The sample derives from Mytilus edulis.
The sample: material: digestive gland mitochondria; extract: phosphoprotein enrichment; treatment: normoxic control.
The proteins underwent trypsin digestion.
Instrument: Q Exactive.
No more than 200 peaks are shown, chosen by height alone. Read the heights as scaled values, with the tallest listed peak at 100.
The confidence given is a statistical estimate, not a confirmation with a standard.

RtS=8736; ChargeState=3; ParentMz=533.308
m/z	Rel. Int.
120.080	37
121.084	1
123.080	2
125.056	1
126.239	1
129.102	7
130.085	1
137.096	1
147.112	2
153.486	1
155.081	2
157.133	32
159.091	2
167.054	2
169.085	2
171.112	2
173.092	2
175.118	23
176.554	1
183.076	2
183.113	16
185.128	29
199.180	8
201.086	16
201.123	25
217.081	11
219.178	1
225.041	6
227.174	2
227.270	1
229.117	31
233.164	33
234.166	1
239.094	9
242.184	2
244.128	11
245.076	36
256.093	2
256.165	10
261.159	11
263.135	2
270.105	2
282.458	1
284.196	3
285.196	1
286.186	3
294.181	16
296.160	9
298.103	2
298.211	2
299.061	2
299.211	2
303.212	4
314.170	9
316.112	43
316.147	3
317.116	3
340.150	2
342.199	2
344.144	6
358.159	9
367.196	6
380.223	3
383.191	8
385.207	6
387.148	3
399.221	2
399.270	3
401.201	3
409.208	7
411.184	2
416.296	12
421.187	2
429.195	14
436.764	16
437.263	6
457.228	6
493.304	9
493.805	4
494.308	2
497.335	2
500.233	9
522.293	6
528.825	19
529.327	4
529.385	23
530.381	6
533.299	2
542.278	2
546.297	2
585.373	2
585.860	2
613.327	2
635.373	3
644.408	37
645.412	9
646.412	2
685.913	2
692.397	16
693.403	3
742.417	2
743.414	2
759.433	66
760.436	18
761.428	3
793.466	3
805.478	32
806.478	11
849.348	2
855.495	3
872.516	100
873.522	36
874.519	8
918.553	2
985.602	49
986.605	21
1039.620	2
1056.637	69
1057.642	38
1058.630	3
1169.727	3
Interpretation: LDEAIAILDDILKR (0.99)
Modified residues: none
Chemical formula: C71H124N18O23
Calculated mass: 1596.9087 Da
Explained intensity: 74%
Cleavages seen: 12 of 13
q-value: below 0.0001
Taxon: Mytilus edulis
Interpreted peaks: 872.516 y7, 1056.637 y9, 759.433 y6, 985.602 y8, 316.112 internal-DEA, 1057.642 y9 M+1, 644.408 y5, 873.522 y7 M+1, 245.076 internal-DE, 157.133 internal-AI-CO, 229.117 b2, 185.128 internal-AI, 201.123 a2, 529.385 y4, 175.118 y1, 986.605 y8 M+1, 528.825 y9^2, 760.436 y6 M+1, 436.764 y7^2, 201.086 internal-EA, 429.195 b4, 416.296 y3, 217.081 internal-DE-CO, 256.165 internal-AIA, 493.304 y8^2, 358.159 b3, 314.170 internal-EAI, 296.160 internal-EAI-H2O, 645.412 y5 M+1, 874.519 y7 M+2, 199.180 internal-IL-CO, 344.144 internal-LDD, 385.207 internal-EAIA, 457.228 internal-ILDD, 437.263 y7^2 M+1, 529.327 y9^2 M+1, 303.212 y2, 493.805 y8^2 M+1, 380.223 y6^2, 317.116 internal-DEA M+1, 286.186 y2-NH3, 401.201 a4, 1169.727 y10, 399.270 y3-NH3, 855.495 y7-NH3, 342.199 internal-ILD, 227.174 internal-IL, 183.076 internal-EA-H2O, 340.150 b3-H2O, 585.373 y10^2, 298.211 internal-IAI, 494.308 y8^2 M+2, 613.327 b6, 242.184 internal-LK, 542.278 b5, 1039.620 y9-NH3, 411.184 b4-H2O, 646.412 y5 M+2, 173.092 internal-EA-CO, 742.417 y6-NH3, 298.103 internal-DEA-H2O, 743.414 y6-NH3 M+1